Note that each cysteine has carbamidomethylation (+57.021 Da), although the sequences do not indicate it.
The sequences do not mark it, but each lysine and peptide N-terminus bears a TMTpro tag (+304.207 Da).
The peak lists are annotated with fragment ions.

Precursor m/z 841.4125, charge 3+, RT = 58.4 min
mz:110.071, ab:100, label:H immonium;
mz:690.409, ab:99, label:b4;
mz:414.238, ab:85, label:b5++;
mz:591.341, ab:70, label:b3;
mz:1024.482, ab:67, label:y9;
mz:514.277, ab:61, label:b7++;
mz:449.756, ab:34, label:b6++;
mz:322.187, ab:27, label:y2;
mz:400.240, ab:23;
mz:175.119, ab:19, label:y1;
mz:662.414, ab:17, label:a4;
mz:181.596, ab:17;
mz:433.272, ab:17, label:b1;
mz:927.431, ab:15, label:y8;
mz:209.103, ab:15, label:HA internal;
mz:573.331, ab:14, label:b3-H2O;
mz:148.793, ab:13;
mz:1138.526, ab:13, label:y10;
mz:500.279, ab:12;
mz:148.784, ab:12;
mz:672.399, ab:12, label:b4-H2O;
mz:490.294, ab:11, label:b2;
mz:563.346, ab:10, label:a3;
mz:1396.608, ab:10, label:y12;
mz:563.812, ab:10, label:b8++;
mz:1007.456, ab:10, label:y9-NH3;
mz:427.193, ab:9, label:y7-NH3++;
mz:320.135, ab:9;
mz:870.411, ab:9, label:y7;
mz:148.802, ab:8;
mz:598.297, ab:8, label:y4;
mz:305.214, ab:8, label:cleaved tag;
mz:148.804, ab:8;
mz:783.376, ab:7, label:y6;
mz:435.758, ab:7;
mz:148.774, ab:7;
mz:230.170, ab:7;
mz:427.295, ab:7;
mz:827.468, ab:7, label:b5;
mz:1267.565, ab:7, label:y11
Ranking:
1. QGTVHAEVEENPGSGQFEFR [0.99]
Modifications: only the fixed ones | Formula: C103[13C]7H165N29[15N]2O37 | Calculated mass: 2521.2158 Da | Precursor mass error: -0.1 ppm | Matched intensity: 86% | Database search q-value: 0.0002 | Protein match: Mitochondrial import inner membrane translocase subunit Tim21 (Timm21, Q8CCM6) | Order taken from the database: G15-Q16, F17-E18

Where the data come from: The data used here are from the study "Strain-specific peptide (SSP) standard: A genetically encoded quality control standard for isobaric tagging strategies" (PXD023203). The origin of the sample is Mus musculus. Conditions of this sample: material: liver; mixed channels: liver from 8 mouse strains (129S1/SvImJ, A/J, C57BL/6J, CAST/EiJ, NOD/ShiLtJ, NZO/HlLtJ, PWK/PhJ, WSB/EiJ). The digestion used trypsin. Instrument: Orbitrap Eclipse, HCD.